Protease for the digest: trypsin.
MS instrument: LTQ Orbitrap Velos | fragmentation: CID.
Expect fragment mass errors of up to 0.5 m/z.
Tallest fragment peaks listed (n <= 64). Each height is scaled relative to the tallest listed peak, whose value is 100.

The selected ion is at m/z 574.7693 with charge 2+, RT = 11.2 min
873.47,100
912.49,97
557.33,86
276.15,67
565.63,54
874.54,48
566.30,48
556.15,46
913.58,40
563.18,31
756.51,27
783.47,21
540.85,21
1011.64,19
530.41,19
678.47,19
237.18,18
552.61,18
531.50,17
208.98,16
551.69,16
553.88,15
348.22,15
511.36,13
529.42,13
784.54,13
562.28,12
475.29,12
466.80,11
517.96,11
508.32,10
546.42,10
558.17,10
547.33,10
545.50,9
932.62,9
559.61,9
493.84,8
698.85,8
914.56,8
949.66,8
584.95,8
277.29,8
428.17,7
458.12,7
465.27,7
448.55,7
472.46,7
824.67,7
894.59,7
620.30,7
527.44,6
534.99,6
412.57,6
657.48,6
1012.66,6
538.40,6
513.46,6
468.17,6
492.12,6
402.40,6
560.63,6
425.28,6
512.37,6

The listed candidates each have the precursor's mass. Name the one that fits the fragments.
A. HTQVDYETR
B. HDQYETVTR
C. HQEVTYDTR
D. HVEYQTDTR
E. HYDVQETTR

HVEYQTDTR, candidate D.

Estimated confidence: firm
Fragment assignments:
* 237.18 = b2
* 276.15 = y2
* 348.22 = b3-H2O
* 475.29 = y4-NH3
* 511.36 = b4-H2O
* 512.37 = b4-H2O isotope
* 529.42 = b4
* 565.63 = precursor-H2O++
* 620.30 = y5
* 657.48 = b5
* 783.47 = y6
* 784.54 = y6 isotope
* 873.47 = b7
* 874.54 = b7 isotope
* 894.59 = y7-H2O
* 912.49 = y7
* 913.58 = y7 isotope
* 1011.64 = y8
* 1012.66 = y8 isotope